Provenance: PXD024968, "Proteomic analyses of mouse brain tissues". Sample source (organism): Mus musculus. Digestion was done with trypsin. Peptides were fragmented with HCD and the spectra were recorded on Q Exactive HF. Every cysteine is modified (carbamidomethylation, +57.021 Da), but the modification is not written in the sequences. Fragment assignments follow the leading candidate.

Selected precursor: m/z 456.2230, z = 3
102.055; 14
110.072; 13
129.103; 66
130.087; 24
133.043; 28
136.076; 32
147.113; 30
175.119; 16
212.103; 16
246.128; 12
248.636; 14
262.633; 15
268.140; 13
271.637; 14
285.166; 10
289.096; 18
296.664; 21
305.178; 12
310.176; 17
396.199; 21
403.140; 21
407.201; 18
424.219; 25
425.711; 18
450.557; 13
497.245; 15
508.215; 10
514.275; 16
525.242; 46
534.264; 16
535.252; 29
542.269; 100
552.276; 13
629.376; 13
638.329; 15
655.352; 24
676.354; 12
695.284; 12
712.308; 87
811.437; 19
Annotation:
  147.113 y1
  310.176 y2
  424.219 y3
  552.276 y4
  712.308 y5
  285.166 b2
  542.269 b4
  271.637 b4^2
  655.352 b5
  129.103 y1-H2O
  130.087 y1-NH3
  534.264 y4-H2O
  535.252 y4-NH3
  695.284 y5-NH3
  268.140 b2-NH3
  396.199 b3-NH3
  525.242 b4-NH3
  262.633 b4-H2O^2
  638.329 b5-NH3
  514.275 a4
  289.096 int CQ
  403.140 int CQN
  102.055 Imm-E
  133.043 Imm-C(cam)
  136.076 Imm-Y
Candidates: {"QRQEICQNYK": "high"}
Mods: only the fixed ones | Chemical formula: C56H91N19O19S | Theoretical neutral mass: 1365.6459 Da | Error: +0.9 ppm | Explained intensity: 76% | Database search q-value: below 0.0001 | Precursor neutral mass: 1365.647 Da